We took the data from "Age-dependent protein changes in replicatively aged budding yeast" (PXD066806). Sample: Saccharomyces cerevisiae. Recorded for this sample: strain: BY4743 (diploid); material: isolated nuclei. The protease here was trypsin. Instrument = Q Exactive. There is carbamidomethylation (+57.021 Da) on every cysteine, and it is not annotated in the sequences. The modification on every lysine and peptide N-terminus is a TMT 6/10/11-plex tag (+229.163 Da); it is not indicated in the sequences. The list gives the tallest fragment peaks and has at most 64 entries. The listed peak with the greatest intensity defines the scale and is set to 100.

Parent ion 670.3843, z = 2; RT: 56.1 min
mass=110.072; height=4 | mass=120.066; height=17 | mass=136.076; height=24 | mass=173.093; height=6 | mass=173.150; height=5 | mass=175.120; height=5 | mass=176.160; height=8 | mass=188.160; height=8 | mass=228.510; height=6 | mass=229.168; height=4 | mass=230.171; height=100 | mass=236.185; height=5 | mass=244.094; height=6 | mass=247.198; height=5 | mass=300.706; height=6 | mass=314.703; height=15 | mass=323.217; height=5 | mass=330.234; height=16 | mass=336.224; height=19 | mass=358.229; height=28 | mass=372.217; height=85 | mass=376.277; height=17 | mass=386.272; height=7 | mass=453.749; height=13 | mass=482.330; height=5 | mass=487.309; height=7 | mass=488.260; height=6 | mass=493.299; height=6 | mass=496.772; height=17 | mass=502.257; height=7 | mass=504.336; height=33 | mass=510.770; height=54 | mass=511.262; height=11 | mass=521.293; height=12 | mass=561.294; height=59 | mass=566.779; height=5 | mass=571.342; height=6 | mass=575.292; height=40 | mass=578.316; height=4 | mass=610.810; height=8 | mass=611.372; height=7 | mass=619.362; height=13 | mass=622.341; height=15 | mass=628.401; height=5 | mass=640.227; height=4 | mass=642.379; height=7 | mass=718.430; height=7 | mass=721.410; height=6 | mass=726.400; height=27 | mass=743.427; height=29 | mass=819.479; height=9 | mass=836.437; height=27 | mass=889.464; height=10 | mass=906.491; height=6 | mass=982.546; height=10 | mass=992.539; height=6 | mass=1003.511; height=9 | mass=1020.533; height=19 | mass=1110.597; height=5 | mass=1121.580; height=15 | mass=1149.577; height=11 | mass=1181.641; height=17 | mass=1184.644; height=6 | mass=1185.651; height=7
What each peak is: [(376.28, "y1 +K"), (504.34, "y2 +Q"), (619.36, "y3 +D"), (718.43, "y4 +V"), (819.48, "y5 +T"), (982.55, "y6 +Y"), (358.23, "b1 +Q"), (521.29, "b2 +Y"), (622.34, "b3 +T"), (721.41, "b4 +V"), (836.44, "b5 +D"), (487.31, "y2-NH3"), (330.23, "a1"), (493.30, "a2"), (136.08, "immonium Y"), (230.17, "tag ion")]
Likeliest peptide: QYTVDQK
Conf.: very strong, 99%
Other contenders: none in contention
Formula: C54[13C]8H100N12[15N]2O18
Monoisotopic mass: 1338.7549 Da
Precursor mass error: -0.6 ppm
Matched intensity: 34%
Bonds covered: 6 of 6
From protein: 2-oxoglutarate dehydrogenase, mitochondrial (KGD1, P20967)
Location: 239-245
Termini: one end was not made by the enzyme
Order not fixed by the main ion series: none